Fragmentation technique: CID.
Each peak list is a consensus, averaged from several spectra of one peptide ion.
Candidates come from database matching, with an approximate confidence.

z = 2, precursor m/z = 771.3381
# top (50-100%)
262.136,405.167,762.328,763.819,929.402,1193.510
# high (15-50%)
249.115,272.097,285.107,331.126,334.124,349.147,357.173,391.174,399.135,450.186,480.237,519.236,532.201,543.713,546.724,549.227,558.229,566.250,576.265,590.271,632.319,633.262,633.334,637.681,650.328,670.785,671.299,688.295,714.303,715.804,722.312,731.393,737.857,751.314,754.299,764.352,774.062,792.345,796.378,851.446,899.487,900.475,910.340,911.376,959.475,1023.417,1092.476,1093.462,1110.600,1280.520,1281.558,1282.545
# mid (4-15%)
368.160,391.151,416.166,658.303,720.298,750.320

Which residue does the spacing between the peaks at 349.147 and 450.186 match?
The step is 101.039; threonine (T) has residue mass 101.048 and matches it.

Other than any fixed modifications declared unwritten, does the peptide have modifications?
Yes. To be listed: carbamidomethylation on C7.

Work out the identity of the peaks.
y2+ +DK 262.136
y3+ +E 391.174
y4+ +Q 519.236
y5+ +L 632.319
y6+ +C(+57.02) 792.345
y7+ +H 929.402
y8+ +Y 1092.476
y8++ 546.724
y9+ +T 1193.510
y10++ +F 670.785
y11++ +S 714.303
b3+ +NSF 349.147
b4+ +T 450.186
b6+ +YH 750.320
b7+ +C(+57.02) 910.340
b8+ +L 1023.417
b10+ +QE 1280.520
y7-H2O+ 911.376
b3-H2O+ 331.126
a6+ 722.312
parent-H2O++ 762.328
y8+ isotope 1093.462

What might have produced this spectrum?
1. NSFTYHC(+57.02)LQEDK [99%]

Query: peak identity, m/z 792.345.
m/z: 792.345 | Ion: y6+ | Description: the last 6 residues (CLQEDK), charge 1+